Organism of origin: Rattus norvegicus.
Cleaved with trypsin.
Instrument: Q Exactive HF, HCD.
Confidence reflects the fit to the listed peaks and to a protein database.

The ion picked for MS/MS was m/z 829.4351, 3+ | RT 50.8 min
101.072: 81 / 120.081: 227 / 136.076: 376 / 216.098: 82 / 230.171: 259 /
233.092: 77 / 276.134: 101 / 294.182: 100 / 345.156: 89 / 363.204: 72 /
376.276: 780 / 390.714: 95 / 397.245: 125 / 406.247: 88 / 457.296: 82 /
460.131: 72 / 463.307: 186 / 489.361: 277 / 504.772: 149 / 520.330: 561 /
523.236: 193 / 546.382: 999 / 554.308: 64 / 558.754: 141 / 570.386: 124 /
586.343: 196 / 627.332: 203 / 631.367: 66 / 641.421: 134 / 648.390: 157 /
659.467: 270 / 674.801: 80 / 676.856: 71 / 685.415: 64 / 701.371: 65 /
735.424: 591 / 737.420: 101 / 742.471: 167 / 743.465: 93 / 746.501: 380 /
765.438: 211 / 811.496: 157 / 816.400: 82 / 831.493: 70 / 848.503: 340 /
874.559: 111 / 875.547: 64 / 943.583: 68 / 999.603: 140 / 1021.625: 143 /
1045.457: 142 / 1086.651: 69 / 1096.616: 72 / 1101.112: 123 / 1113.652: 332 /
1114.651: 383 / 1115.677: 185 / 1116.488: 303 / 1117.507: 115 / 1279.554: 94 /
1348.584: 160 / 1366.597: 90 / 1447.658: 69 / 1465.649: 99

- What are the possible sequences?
  (tmt)-QDLN(deam)DNDAYSVFQSIGLK(tmt)
Match probability: 0.98
Also possible: n/a

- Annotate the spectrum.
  {"y3": 546.38, "y1": 376.28, "y5": 746.50, "Imm-Y": 136.08, "b8": 1116.49, "y2": 489.36, "y4": 659.47, "cleaved tag": 230.17, "Imm-F": 120.08, "b3": 586.34, "b10-H2O": 1348.58, "y7": 1021.63, "b7": 1045.46, "y6": 874.56, "internal FQ": 276.13, "b11": 1465.65, "b9": 1279.55, "b10": 1366.60, "internal QS": 216.10, "b5": 816.40, "Imm-Q": 101.07, "internal N(deam)DND": 460.13, "b11-H2O": 1447.66, "b4": 701.37}